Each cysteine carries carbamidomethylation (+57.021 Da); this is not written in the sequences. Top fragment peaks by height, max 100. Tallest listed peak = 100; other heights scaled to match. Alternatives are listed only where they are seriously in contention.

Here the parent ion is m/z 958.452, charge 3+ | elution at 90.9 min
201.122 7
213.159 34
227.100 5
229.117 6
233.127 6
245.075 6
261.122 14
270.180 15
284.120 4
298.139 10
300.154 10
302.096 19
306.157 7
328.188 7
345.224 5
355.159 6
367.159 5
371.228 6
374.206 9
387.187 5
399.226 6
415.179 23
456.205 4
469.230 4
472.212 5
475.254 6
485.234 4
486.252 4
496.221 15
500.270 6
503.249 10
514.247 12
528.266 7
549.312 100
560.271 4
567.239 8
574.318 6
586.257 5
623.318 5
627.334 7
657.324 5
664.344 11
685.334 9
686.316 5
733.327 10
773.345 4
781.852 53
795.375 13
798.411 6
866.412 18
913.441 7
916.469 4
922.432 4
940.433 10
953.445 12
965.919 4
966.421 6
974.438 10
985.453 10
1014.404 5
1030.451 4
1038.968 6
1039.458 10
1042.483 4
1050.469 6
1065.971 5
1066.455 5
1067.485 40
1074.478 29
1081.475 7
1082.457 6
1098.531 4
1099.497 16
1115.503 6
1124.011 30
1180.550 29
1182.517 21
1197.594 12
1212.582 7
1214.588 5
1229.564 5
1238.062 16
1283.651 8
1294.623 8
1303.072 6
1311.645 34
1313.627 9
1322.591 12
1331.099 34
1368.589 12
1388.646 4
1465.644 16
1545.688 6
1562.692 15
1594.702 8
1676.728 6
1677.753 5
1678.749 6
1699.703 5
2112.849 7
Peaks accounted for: 345.224 y3 +AVR, 549.312 y5 +GF, 664.344 y6 +D, 795.375 y7 +M, 866.412 y8 +A, 953.445 y9 +S, 1067.485 y10 +N, 1182.517 y11 +D, 1368.589 y12 +W, 1465.644 y13 +P, 733.327 y13++, 1562.692 y14 +P, 781.852 y14++, 1676.728 y15 +N, 974.438 y17++ +RD, 1038.968 y18++ +E, 1074.478 y19++ +A, 1124.011 y20++ +V, 1180.550 y21++ +I, 1238.062 y22++ +D, 1331.099 y24++ +GE, 213.159 b2 +VL, 270.180 b3 +G, 399.226 b4 +E, 514.247 b5 +D, 627.334 b6 +I, 1197.594 b11, 1311.645 b12 +N, 1050.469 y10-NH3, 1545.688 y14-NH3, 773.345 y14-NH3++, 965.919 y17-NH3++, 1030.451 y18-NH3++, 1065.971 y19-NH3++, 1115.503 y20-NH3++, 1229.564 y22-NH3++, 1322.591 y24-NH3++, 1294.623 b12-NH3, 371.228 a4, 486.252 a5, 1283.651 a12, 201.122 internal-DI-CO, 229.117 internal-DI, 245.075 internal-ED, 300.154 internal-LGE, 302.096 internal-GED, 328.188 internal-DIV, 415.179 internal-LGED, 472.212 internal-AERD, 966.421 y17-NH3++ isotope
Top hit: VLGEDIVAERDNPPWDNSAMDGFAVR (prob. 0.99)
Chemical formula: C124H189N35O42S
Theoretical neutral mass: 2872.3450 Da
Explained intensity: 70%
Measured neutral mass: 2872.334 Da
Residues the ladder does not order: V1-L2, R10-D11, G22-F23, A24-R26

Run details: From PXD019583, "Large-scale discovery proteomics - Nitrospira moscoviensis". Sample species: Nitrospira moscoviensis. Sample conditions: run type: fraction series; strain: M-1; genome: NZ_CP011801.1; material: cells; medium: NOB mineral salts medium with nitrite; setting: membrane bioreactor, steady state; extract: soluble protein fraction, high pH reversed-phase fractionated; fraction: high pH fraction 6. Proteolytic enzyme: trypsin. Instrument used: Q Exactive.